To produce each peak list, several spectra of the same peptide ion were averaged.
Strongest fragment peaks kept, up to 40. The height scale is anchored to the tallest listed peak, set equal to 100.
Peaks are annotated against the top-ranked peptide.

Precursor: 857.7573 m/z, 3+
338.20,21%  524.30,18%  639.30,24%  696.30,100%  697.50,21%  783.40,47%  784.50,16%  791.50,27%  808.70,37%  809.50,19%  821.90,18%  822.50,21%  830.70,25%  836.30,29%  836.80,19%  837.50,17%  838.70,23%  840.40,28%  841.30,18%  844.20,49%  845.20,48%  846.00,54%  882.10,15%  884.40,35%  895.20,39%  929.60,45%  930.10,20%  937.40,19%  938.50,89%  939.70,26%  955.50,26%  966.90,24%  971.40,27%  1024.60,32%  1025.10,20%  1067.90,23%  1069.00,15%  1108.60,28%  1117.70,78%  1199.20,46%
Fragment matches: y2 (338.20), y4 (524.30), y5 (639.30), y6 (696.30), y7 (783.40), y8 (884.40), y9 (955.50), b14^2 (808.70), b15^2 (844.20), b16^2 (895.20), b17^2 (938.50), b18^2 (966.90), b19^2 (1024.60), b20^2 (1067.90), b21^2 (1117.70), b22^2 (1199.20), y9-H2O (937.40), b17-H2O^2 (929.60), b21-H2O^2 (1108.60), y7 isotope (784.50)
Hits: {"KQEYVVIQAEEDLAATSGDSVYR": "90%"}
PTMs: none; Monoisotopic mass: 2570.2500 Da; Source protein: Glutamyl aminopeptidase (Enpep, P50123); Position in protein: 157-179; Organism: Rattus norvegicus; Order not shown by the fragments: K1-A14

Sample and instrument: The sample under study is from Rattus norvegicus. Dissociation method: CID. Fragment tolerance: 0.5 m/z.